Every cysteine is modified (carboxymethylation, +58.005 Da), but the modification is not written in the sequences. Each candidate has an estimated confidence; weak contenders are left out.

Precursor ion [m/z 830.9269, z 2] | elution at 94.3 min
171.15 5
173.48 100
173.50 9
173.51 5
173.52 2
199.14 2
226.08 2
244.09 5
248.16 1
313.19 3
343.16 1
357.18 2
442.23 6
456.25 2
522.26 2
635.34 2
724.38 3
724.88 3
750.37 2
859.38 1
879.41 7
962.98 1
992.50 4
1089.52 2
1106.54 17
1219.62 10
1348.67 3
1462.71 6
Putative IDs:
1) VVNEINIEDLCLTK 99%
Chemical formula: C71H121N17O26S; Precursor error: +0.2 ppm; Share of listed intensity explained: 38%; Backbone bonds with an ion: 10 of 13; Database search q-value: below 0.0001
Ions assigned: 248.16 [y2], 522.26 [y4], 635.34 [y5], 750.37 [y6], 879.41 [y7], 992.50 [y8], 1106.54 [y9], 1219.62 [y10], 1348.67 [y11], 1462.71 [y12], 199.14 [b2], 313.19 [b3], 442.23 [b4], 1089.52 [y9-NH3], 171.15 [a2], 343.16 [internal VNE], 357.18 [internal NEI], 456.25 [internal VNEI]

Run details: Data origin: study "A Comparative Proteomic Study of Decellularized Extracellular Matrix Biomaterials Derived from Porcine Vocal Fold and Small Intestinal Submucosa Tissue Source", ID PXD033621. The sample is from Sus scrofa. Sample details: material: vocal fold; treatment: decellularized. Protease for the digest: trypsin. The data come from Orbitrap Fusion.